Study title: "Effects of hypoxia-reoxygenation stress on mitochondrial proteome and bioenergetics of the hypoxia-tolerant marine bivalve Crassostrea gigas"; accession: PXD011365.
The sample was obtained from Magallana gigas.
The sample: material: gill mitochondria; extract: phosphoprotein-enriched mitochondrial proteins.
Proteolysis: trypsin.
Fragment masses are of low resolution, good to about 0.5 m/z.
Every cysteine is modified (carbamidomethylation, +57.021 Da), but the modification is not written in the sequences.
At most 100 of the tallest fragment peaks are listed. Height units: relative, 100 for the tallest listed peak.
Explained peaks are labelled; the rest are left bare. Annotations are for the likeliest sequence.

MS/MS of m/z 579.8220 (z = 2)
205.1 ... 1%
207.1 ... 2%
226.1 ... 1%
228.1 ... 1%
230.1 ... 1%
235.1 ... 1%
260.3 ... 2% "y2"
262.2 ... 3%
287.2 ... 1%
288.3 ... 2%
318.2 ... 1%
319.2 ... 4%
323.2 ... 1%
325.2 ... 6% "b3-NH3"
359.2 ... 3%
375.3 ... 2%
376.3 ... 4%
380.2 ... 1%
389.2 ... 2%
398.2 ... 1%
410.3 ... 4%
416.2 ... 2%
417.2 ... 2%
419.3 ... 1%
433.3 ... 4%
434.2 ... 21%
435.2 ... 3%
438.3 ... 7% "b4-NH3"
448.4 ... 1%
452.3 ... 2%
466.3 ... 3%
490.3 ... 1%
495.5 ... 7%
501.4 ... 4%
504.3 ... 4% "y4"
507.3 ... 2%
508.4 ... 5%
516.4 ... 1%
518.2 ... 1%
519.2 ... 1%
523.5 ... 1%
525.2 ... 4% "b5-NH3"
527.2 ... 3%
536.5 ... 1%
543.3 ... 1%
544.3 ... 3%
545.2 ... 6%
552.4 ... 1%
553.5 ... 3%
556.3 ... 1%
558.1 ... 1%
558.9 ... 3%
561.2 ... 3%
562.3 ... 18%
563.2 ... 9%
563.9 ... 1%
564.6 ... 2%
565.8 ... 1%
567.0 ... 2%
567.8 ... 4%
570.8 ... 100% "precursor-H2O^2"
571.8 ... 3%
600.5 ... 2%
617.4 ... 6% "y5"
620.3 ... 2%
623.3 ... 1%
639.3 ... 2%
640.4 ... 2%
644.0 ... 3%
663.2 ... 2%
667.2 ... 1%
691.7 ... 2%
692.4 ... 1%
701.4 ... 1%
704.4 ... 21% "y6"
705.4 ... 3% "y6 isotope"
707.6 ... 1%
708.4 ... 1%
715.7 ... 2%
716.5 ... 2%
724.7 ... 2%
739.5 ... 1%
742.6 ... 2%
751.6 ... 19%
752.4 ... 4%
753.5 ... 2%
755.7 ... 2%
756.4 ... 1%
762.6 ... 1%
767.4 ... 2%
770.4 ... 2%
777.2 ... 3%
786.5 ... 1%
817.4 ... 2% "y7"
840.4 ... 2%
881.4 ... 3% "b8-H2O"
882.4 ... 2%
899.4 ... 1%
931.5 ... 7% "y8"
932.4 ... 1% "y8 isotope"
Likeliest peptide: QVNLSLEDLK
Reliability: 99%
Modified residues: none | Calculated monoisotopic mass: 1157.6292 Da | Bond coverage: 6 of 9 | Observed mass: 1157.629 Da